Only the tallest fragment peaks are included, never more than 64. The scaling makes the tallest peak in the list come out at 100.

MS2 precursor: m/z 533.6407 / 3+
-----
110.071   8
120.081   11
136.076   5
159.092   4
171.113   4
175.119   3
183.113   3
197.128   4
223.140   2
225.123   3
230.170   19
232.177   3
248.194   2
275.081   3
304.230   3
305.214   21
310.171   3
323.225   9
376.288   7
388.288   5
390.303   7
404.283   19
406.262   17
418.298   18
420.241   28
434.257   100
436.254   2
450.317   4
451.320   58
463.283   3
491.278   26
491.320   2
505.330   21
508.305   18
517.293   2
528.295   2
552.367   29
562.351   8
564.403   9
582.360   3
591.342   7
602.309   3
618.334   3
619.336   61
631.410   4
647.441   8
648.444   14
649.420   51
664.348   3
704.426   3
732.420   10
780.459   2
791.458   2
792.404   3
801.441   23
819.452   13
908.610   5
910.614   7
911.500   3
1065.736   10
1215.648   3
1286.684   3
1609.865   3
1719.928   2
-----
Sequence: [+304.2071]-DAQLSMPTK[+304.2071]
Confidence: confident, 99%
Lower-ranked matches: none
Formula: C57[13C]14H121N13[15N]4O21S; Theoretical neutral mass: 1597.8995 Da; Bond coverage: 8 of 8; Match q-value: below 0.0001; Source protein: Collagen alpha-1(V) chain (Col5a1, O88207); Taxon: Mus musculus; Precursor neutral mass: 1597.900 Da
Assignments:
305.21: whole tag
420.24: b1
451.32: y1
463.28: a2
491.28: b2
552.37: y2
591.34: a3
602.31: b3-NH3
619.34: b3
631.41: y3-H2O
649.42: y3
704.43: a4
732.42: b4
780.46: y4
791.46: a5
801.44: b5-H2O
819.45: b5

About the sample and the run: The origin of the sample is Mus musculus. Experimental condition: material: chondrocytes; extract: total protein (unenriched); fraction: 06. The digesting enzyme was trypsin. Instrument of acquisition: Orbitrap Fusion Lumos.